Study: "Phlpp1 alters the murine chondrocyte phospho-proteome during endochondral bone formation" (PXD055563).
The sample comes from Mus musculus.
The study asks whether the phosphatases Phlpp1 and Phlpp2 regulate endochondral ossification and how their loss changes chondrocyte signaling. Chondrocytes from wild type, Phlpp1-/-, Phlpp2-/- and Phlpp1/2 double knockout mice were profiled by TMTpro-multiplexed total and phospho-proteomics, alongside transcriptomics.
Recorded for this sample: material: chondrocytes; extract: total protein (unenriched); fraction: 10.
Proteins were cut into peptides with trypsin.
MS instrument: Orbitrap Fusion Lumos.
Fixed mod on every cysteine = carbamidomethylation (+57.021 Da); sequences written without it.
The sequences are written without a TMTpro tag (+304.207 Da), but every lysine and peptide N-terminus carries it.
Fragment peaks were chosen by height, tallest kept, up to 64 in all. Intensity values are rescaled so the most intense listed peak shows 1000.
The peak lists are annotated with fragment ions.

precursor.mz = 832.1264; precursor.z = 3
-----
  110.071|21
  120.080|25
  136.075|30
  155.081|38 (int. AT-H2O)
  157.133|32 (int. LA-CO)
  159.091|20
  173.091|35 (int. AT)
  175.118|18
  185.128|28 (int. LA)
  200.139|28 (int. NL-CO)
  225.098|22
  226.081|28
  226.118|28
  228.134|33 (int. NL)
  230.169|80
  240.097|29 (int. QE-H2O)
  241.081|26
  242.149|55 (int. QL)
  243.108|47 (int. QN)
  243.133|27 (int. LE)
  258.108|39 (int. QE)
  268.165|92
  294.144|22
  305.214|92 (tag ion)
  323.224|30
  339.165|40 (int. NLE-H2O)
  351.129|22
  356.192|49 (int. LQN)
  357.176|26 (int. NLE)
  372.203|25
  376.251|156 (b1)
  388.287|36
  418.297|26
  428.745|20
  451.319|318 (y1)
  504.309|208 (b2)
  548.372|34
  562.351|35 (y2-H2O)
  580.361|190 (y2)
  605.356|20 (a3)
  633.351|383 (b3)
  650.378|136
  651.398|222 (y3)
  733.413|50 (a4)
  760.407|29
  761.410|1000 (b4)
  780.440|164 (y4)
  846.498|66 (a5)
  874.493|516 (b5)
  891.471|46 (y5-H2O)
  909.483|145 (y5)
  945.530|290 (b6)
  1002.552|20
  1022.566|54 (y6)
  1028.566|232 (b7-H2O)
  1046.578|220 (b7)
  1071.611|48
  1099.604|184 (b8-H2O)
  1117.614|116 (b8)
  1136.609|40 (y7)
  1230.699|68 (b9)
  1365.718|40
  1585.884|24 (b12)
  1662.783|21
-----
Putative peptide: AQEQLATALQNLEEAEK
Conf.: 99%
Elemental formula: C95[13C]14H182N24[15N]4O37 | Calculated monoisotopic mass: 2493.3572 Da | Order taken from the database: none